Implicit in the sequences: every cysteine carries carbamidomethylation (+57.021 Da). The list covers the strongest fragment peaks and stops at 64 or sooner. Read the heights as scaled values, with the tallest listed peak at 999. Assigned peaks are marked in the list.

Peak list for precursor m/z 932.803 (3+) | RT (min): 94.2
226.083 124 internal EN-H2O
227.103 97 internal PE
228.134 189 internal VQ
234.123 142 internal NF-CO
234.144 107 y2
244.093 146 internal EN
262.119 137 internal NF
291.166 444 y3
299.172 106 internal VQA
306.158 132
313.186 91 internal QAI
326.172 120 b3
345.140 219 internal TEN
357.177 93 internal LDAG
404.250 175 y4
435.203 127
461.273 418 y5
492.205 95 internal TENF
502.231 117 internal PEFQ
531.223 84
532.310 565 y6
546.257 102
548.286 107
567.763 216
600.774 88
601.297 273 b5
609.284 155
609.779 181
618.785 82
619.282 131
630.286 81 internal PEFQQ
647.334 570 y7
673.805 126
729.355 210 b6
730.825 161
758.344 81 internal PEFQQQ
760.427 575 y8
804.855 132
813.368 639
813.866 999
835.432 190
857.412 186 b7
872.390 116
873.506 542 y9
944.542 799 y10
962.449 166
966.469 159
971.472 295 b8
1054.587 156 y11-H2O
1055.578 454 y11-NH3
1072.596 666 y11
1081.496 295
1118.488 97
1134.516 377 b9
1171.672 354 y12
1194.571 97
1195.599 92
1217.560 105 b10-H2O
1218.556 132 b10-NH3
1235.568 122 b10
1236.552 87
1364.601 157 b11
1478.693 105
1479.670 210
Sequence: VPEFQQQNYTENFVQAILDAGLGSK [confident, 98%]
Modified residues: none | Molecular formula: C125H190N32O41 | Calculated monoisotopic mass: 2795.3766 Da | Neutral mass: 2795.387 Da | Order taken from the database: V1-E3, F4-Q5, N12-F13, S24-K25
Probably mixed in: DAQNTYAMLTTFNEIDMSSLIEMR (3+, m/z 932.10): y2 306.158, y3 435.203, y4 548.286, y7 835.432, y8 966.469, y9 1081.496

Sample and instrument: Protease: trypsin. Fragmentation = HCD.